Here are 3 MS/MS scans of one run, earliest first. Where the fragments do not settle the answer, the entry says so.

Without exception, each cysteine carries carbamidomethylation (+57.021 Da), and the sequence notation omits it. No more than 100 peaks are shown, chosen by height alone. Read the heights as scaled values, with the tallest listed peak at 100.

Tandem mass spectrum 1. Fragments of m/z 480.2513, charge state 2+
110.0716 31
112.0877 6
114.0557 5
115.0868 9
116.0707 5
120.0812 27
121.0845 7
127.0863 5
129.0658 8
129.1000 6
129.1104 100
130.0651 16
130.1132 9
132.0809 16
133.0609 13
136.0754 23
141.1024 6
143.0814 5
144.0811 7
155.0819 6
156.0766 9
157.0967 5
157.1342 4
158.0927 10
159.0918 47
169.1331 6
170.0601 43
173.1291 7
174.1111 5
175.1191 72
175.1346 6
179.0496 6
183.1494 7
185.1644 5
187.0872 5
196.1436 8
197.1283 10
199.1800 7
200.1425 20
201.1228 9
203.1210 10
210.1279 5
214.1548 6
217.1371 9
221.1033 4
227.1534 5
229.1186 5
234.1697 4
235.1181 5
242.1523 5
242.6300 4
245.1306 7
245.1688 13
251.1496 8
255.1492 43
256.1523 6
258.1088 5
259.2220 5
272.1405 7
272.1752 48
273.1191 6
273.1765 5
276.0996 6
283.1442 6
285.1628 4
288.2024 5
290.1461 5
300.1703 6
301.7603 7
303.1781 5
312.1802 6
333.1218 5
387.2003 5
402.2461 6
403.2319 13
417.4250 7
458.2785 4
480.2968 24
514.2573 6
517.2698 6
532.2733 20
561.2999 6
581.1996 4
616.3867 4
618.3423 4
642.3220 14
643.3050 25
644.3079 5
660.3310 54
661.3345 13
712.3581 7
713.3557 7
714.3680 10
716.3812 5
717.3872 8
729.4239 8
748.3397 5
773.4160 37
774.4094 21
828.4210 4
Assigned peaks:
- immonium R-NH3, 112.09
- y1-NH3, 158.09
- immonium W, 159.09
- y1, 175.12
- a2, 272.18
- y2-NH3, 273.12
- a2 13C, 273.18
- y2, 290.15
- b2, 300.17
- y3, 403.23
- y4-H2O, 514.26
- y4, 532.27
- y5-H2O, 642.32
- y5-NH3, 643.31
- y5-NH3 13C, 644.31
- y5, 660.33
- y5 13C, 661.33
- y6, 773.42
Interpretation: WLQEIDR
Assignment confidence: 0.99
Modified residues: none; Chemical formula: C43H66N12O13; Error: +0.9 ppm

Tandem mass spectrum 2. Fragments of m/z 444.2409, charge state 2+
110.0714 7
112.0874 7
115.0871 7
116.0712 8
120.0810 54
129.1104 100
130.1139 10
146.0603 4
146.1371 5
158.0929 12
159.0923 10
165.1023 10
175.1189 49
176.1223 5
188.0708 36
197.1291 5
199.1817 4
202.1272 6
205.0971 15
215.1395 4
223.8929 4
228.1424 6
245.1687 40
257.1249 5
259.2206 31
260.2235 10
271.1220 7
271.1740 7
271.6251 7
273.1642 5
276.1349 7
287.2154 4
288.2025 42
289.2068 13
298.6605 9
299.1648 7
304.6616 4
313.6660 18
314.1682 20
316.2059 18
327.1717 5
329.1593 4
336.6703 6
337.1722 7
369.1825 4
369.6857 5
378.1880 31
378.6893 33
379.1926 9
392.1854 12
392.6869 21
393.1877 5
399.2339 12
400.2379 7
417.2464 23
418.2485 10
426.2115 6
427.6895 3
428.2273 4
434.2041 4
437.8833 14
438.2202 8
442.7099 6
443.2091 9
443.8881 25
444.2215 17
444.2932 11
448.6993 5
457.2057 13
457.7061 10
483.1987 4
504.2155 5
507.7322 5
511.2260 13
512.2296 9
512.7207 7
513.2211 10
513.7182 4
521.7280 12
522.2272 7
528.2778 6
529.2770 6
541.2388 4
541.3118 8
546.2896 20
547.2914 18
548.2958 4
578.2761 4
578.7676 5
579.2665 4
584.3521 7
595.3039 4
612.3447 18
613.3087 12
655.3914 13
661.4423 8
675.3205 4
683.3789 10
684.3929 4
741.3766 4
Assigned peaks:
- immonium R-NH3, 112.09
- immonium W, 159.09
- y1, 205.10
- y2, 276.13
- b3, 329.16
- b4, 428.23
- b5, 541.31
- a6, 584.35
- b6, 612.34
- a7, 655.39
- b7, 683.38
Interpretation: RGDVLAAW
Assignment confidence: 0.55
Lower-ranked matches: something unlisted (0.45)

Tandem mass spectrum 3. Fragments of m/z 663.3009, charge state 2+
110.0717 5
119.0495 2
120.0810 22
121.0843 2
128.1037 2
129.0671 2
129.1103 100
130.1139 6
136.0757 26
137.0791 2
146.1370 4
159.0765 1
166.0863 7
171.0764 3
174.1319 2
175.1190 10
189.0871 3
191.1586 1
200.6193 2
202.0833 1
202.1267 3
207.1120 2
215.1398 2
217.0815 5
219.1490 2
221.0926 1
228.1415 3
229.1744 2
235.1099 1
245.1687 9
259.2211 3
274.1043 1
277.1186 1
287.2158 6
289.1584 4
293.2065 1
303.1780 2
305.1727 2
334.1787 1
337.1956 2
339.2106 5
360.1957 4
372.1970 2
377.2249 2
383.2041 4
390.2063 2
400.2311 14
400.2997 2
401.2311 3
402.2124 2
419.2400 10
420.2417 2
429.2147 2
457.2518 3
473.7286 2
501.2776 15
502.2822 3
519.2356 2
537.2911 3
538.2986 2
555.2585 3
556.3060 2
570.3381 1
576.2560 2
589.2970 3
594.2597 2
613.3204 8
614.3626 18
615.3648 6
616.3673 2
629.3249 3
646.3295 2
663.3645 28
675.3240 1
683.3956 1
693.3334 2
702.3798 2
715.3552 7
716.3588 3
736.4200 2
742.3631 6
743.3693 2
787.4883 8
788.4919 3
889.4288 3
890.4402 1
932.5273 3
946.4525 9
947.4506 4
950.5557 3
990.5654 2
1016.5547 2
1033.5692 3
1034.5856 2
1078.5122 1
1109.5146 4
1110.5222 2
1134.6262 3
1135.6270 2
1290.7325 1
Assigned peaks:
- immonium H, 110.07
- immonium F, 120.08
- immonium F 13C, 121.08
- immonium Y, 136.08
- immonium Y 13C, 137.08
- y1, 175.12
- a2, 189.09
- b2, 217.08
- y3-H2O, 401.23
- y3-NH3, 402.21
- y3, 419.24
- y3 13C, 420.24
- y8++, 473.73
- y9++, 555.26
- y5, 613.32
- y6, 742.36
- y6 13C, 743.37
- y7, 889.43
- y7 13C, 890.44
- y8, 946.45
- y8 13C, 947.45
- y9, 1109.51
- y9 13C, 1110.52
Interpretation: TDYGFEGHPFR
Assignment confidence: 0.99
Modified residues: none; Chemical formula: C61H80N16O18; Error: +2.7 ppm; Protein match: NADH dehydrogenase [ubiquinone] iron-sulfur protein 3, mitochondrial (NDUFS3, O75489)

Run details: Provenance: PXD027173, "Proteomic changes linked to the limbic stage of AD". Sample organism: Homo sapiens. Experimental condition: material: brain tissue, entorhinal cortex; clinical group: Alzheimer's disease (Braak stage III-IV); extract: NAS-d3 chemical acetylation, unenriched peptides (global proteome and acetylome). The digesting enzyme was trypsin. These are HCD spectra acquired on Q Exactive HF.